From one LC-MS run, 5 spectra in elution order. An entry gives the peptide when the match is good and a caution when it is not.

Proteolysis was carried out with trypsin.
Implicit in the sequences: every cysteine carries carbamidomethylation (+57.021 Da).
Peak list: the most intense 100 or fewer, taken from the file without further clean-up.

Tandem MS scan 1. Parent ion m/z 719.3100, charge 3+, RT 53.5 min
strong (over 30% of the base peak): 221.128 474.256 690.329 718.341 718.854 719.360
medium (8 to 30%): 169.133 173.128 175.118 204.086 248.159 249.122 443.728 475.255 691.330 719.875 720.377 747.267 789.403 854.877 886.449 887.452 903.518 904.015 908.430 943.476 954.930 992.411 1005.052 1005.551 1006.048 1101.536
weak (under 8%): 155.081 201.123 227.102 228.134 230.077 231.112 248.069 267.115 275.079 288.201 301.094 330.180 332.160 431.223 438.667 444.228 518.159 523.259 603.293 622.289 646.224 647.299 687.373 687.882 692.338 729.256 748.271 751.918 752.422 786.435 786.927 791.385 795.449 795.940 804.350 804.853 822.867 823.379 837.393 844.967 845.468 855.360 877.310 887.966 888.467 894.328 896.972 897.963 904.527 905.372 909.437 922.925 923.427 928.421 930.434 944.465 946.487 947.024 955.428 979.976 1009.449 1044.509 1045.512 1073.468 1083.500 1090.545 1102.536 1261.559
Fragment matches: 474.26 (y(4)) | 690.33 (y(6)) | 886.45 (y(8)) | 943.48 (y(9)) | 443.73 (y(8)++) | 887.45 (y(8) isotope) | 1101.54 (y(11)) | 691.33 (y(6) isotope) | 248.16 (y(2)) | 789.40 (y(7)) | 747.27 (b(6)) | 475.26 (y(4) isotope) | 729.26 (b(6)-H2O) | 444.23 (y(8)++ isotope) | 275.08 (b(2)) | 646.22 (b(5)) | 603.29 (y(5)) | 622.29 (y(12)-H2O++) | 1045.51 (y(10) isotope) | 692.34 (y(6) 2nd isotope) | 1261.56 (y(12)) | 1102.54 (y(11) isotope) | 1044.51 (y(10)) | 877.31 (b(7)-NH3) | 518.16 (b(4)) | 894.33 (b(7)) | 748.27 (b(6) isotope)
Candidates: {"NCQDQTFCGTGPVSEPETK with an M+1 precursor": 0.99}
Chemical formula: C87H135N25O35S2
Share of listed intensity explained: 26%

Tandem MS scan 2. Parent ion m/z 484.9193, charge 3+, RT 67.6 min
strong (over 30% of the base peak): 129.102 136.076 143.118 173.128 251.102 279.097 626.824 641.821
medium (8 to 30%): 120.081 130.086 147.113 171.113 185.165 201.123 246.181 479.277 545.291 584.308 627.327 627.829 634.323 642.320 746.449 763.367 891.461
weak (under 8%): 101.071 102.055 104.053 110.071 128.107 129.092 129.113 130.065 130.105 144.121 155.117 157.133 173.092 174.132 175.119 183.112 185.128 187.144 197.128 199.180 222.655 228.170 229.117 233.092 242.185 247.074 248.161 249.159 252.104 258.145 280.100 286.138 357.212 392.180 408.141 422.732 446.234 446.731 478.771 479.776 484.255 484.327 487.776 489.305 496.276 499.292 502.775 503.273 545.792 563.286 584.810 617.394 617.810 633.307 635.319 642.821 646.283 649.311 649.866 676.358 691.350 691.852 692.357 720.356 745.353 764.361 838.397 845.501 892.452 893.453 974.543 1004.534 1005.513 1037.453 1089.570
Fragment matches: 129.10 (y(1)-H2O) | 136.08 (immonium Y) | 147.11 (y(1)) | 891.46 (y(8)) | 246.18 (y(2)) | 763.37 (y(7)) | 130.09 (y(1)-NH3) | 634.32 (y(6)) | 584.31 (y(10)++) | 563.29 (y(5)) | 446.23 (y(8)++) | 104.05 (immonium M) | 745.35 (y(7)-H2O) | 691.35 (y(12)++) | 102.06 (immonium E) | 502.78 (y(9)++) | 286.14 (b(3)) | 692.36 (y(12)++ 2nd isotope) | 584.81 (y(10)++ isotope) | 691.85 (y(12)++ isotope) | 357.21 (y(3)-H2O) | 258.15 (a(3)) | 503.27 (y(9)++ isotope) | 228.17 (y(2)-H2O)
Candidates: {"AE(me)AYLKEAGMEVK": 0.75}

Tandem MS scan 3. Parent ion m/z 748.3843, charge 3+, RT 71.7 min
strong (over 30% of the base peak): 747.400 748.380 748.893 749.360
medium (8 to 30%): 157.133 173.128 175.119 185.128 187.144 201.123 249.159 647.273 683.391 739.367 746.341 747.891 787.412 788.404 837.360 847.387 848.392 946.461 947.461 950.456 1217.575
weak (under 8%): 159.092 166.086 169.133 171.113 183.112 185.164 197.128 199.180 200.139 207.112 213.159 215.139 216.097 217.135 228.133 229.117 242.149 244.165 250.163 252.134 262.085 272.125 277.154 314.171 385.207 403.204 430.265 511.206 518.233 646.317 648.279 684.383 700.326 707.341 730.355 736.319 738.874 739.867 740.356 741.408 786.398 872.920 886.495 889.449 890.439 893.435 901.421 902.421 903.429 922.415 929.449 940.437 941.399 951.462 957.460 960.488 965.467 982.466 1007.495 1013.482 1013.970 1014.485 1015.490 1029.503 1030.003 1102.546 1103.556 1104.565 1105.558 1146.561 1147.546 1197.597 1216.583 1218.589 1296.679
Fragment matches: 847.39 (y(7)) | 647.27 (y(5)) | 946.46 (y(8)) | 746.34 (y(6)) | 848.39 (y(7) isotope) | 947.46 (y(8) isotope) | 185.13 (b(2)) | 175.12 (y(1)) | 1217.58 (y(11)) | 157.13 (a(2)) | 1104.57 (y(10) 2nd isotope) | 1103.56 (y(10) isotope) | 1218.59 (y(11) isotope) | 1197.60 (b(12)) | 741.41 (b(7)) | 385.21 (b(4)) | 1102.55 (y(10)) | 648.28 (y(5) isotope) | 1029.50 (y(19)++) | 518.23 (y(4)) | 314.17 (b(3)) | 272.13 (internal AEA) | 403.20 (y(3)) | 1296.68 (b(13)) | 872.92 (y(16)++) | 1030.00 (y(19)++ isotope)
Candidates: {"IAEALDKVGQDGVVTVEDNNR with an M+1 precursor": 0.99}
Chemical formula: C93H156N28O36
Share of listed intensity explained: 28%

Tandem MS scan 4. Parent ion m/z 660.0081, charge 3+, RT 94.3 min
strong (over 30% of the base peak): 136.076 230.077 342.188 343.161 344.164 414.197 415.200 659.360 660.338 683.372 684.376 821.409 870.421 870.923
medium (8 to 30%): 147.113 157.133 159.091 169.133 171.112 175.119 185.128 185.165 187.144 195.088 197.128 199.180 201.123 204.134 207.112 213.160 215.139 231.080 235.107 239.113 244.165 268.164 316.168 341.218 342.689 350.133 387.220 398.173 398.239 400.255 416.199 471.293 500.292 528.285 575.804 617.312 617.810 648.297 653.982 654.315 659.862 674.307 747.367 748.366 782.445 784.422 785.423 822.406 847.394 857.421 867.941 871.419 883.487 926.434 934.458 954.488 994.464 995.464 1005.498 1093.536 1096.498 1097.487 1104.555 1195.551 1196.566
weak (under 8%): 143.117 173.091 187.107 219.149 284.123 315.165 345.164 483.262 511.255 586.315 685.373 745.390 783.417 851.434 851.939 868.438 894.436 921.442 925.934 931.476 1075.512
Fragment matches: 415.20 (b(7)-H2O++) | 215.14 (a(2)) | 784.42 (y(8)) | 147.11 (y(1)) | 341.22 (y(3)) | 883.49 (y(9)) | 785.42 (y(8) isotope) | 994.46 (b(8)) | 398.24 (y(4)) | 171.11 (y(3)++) | 995.46 (b(8) isotope) | 244.17 (y(2)) | 1093.54 (b(9)) | 847.39 (b(7)) | 1075.51 (b(9)-H2O)
Candidates: {"ELFDRGEFVVSAEVGPPK with an M+2 precursor": 0.99}
Chemical formula: C90H138N22O28
Share of listed intensity explained: 14%

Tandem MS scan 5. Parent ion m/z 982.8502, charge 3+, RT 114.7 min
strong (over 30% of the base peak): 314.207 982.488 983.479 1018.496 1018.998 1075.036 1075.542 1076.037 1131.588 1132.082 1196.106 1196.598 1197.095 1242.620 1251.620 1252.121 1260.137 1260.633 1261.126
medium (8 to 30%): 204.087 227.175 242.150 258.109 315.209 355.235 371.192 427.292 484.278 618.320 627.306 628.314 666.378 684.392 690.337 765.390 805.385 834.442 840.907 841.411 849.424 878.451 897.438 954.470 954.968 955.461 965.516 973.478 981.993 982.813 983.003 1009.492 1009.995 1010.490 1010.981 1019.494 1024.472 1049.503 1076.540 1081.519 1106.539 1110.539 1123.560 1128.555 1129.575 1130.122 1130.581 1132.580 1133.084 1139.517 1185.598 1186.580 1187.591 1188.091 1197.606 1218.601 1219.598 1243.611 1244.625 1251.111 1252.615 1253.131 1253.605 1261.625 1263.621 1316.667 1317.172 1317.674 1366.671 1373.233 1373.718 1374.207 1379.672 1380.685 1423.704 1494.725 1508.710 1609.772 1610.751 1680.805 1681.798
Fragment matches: 314.21 (b(3)) | 1196.60 (y(22)++ isotope) | 1260.63 (y(23)++ isotope) | 1252.12 (y(23)-NH3++ isotope) | 1075.54 (y(20)++ isotope) | 1131.59 (y(21)++) | 1018.50 (y(19)++) | 1132.08 (y(21)++ isotope) | 1075.04 (y(20)++) | 1242.62 (y(12)) | 1251.62 (y(23)-NH3++) | 1260.14 (y(23)++) | 1196.11 (y(22)++) | 1261.13 (y(23)++ 2nd isotope) | 1076.04 (y(20)++ 2nd isotope) | 1019.00 (y(19)++ isotope) | 1197.10 (y(22)++ 2nd isotope) | 1252.62 (y(23)-NH3++ 2nd isotope) | 954.47 (y(18)++) | 1010.49 (y(19)-NH3++ isotope) | 1010.00 (y(19)-NH3++) | 1316.67 (y(24)++) | 1132.58 (y(21)++ 2nd isotope) | 1379.67 (y(13)) | 1317.17 (y(24)++ isotope) | 1317.67 (y(24)++ 2nd isotope) | 954.97 (y(18)++ isotope) | 840.91 (y(16)++) | 1681.80 (y(16) isotope) | 1680.81 (y(16)) | 1261.63 (y(23)++ 3rd isotope) | 1019.49 (y(19)++ 2nd isotope) | 765.39 (y(7)) | 841.41 (y(16)++ isotope) | 1197.61 (y(22)++ 3rd isotope) | 371.19 (internal IQE) | 1187.59 (y(22)-NH3++) | 227.18 (internal LI) | 484.28 (internal LIQE) | 1380.69 (y(13) isotope) | 965.52 (y(9)) | 242.15 (internal IQ) | 1609.77 (y(15)) | 1009.49 (y(19)-H2O++) | 1188.09 (y(22)-NH3++ isotope) | 955.46 (y(18)++ 2nd isotope) | 1508.71 (y(14)) | 1373.23 (y(25)++) | 355.24 (internal LIQ) | 1133.08 (y(21)++ 3rd isotope) | 1185.60 (y(11)) | 805.39 (y(15)++) | 315.21 (b(3) isotope) | 684.39 (b(6)) | 1251.11 (y(23)-H2O++) | 427.29 (b(4)) | 1076.54 (y(20)++ 3rd isotope) | 258.11 (internal QE) | 690.34 (y(13)++) | 897.44 (y(17)++) | 1110.54 (y(10)-H2O) | 666.38 (b(6)-H2O) | 1128.56 (y(10)) | 618.32 (y(6))
Candidates: {"TVLIQELIQNIATEHGGYSIFTGVGER with an M+1 precursor": 0.99}
Chemical formula: C131H209N35O42
Share of listed intensity explained: 73%